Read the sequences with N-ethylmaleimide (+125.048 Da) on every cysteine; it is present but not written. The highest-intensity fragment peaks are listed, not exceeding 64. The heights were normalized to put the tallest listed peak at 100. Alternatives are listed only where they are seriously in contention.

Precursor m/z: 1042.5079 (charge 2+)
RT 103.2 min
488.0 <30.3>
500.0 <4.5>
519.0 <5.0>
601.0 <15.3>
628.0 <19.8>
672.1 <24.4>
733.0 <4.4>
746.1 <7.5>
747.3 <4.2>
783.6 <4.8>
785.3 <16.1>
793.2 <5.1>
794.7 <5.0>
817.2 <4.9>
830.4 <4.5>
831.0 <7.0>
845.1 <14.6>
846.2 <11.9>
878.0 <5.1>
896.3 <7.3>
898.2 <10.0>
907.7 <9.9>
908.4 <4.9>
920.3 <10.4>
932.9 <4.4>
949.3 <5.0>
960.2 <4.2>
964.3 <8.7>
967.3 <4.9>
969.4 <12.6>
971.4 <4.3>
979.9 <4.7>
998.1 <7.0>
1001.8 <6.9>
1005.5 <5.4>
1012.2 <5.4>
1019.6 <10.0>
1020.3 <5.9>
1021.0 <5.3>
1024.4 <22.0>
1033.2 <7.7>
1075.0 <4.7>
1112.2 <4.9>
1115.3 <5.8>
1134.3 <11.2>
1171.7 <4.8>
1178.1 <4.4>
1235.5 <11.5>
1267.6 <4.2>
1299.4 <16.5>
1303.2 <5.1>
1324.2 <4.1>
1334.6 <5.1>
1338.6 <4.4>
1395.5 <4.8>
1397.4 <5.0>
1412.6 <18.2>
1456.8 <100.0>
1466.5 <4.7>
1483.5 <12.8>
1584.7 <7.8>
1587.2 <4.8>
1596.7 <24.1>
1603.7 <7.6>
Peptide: ACEAQPSTMAAIIALPDEK
Conf.: very high, 99%
Alternative assignments: none found
Elemental formula: C89H146N22O31S2; Monoisotopic mass: 2082.9966 Da; Precursor mass error: +2.2 ppm; Explained intensity: 53%; Bond coverage: 8 of 18; Neutral mass: 2083.001 Da; Order taken from the database: A1-A4, P6-A10, P16-K19
Peak annotations:
y4: 488.0
b4: 500.0
y5: 601.0
b5: 628.0
y6: 672.1
y7: 785.3
b8-NH3: 896.3
y8: 898.2
y9: 969.4
b10: 1115.3
b12: 1299.4
b13-NH3: 1395.5
b13: 1412.6
y14: 1456.8
b14-NH3: 1466.5
b14: 1483.5
y15: 1584.7
b15: 1596.7

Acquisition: Proteins were subjected to digestion with trypsin. These are CID spectra acquired on Orbitrap Fusion Lumos. Low-resolution MS/MS; allow 0.5 m/z on fragment masses.